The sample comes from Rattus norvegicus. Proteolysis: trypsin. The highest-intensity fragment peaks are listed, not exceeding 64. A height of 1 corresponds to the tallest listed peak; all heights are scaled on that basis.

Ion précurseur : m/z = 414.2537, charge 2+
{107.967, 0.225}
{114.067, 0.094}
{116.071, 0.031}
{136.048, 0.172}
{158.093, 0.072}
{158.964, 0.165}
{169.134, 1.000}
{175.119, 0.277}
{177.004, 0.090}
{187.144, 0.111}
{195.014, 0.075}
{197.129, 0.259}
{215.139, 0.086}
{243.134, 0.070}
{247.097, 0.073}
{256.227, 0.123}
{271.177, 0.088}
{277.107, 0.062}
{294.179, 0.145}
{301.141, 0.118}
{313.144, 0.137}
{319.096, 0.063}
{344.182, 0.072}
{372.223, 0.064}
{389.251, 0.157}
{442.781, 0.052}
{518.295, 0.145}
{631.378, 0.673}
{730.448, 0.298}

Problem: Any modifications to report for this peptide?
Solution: No.

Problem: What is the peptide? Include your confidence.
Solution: PVIETIR (0.99)

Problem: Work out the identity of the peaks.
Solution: 175.119 = y1; 389.251 = y3; 518.295 = y4; 631.378 = y5; 730.448 = y6; 197.129 = b2; 158.093 = y1-NH3; 271.177 = y2-NH3; 372.223 = y3-NH3; 169.134 = a2; 187.144 = int(TI-CO); 215.139 = int(TI); 243.134 = int(IE); 344.182 = int(IET)

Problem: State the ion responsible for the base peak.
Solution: m/z: 169.134 | Ion: a2 | Description: the first 2 residues (PV), charge 1+, minus CO

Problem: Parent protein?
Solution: Alpha-1-inhibitor 3 (A1i3, P14046), residues 729 to 735 (shared; other genes: 4).

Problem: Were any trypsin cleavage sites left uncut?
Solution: None.

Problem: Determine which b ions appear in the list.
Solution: b2.